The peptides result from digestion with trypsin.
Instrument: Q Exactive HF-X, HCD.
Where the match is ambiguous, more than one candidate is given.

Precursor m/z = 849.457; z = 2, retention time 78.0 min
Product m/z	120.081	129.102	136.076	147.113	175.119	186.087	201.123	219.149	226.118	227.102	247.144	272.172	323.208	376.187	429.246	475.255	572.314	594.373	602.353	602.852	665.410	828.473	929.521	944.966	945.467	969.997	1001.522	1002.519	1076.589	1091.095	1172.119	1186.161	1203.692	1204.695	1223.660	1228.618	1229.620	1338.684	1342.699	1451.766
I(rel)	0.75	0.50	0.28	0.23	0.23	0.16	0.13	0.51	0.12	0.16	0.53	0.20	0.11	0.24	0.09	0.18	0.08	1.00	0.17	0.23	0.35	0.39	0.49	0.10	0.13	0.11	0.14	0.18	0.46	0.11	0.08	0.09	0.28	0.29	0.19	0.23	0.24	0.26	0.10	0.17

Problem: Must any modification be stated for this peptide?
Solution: No modifications to list.

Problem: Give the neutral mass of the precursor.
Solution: Using (m/z − 1.00728) × 2, the mass is 1696.899 Da.

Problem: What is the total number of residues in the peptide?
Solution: 14 residues in total.

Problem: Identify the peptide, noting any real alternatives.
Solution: VFLDFFTYAPPKPR
Estimated confidence: very high

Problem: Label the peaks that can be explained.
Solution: 120.081 is imm F | 136.076 is imm Y | 175.119 is y1 | 219.149 is a2 | 247.144 is b2 | 272.172 is y2 | 323.208 is int(PPK) | 376.187 is int(FLD) | 475.255 is b4 | 594.373 is y5 | 665.410 is y6 | 828.473 is y7 | 929.521 is y8 | 1076.589 is y9 | 1223.660 is y10 | 1338.684 is y11 | 1451.766 is y12

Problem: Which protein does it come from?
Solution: Pumilio homolog 3 (Pum3, Q8BKS9), residues 330 to 343; number of other genes with the same peptide: 1.

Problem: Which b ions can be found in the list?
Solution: b2 and b4.

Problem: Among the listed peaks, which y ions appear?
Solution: y1, y2, y5, y6, y7, y8, y9, y10, y11 and y12.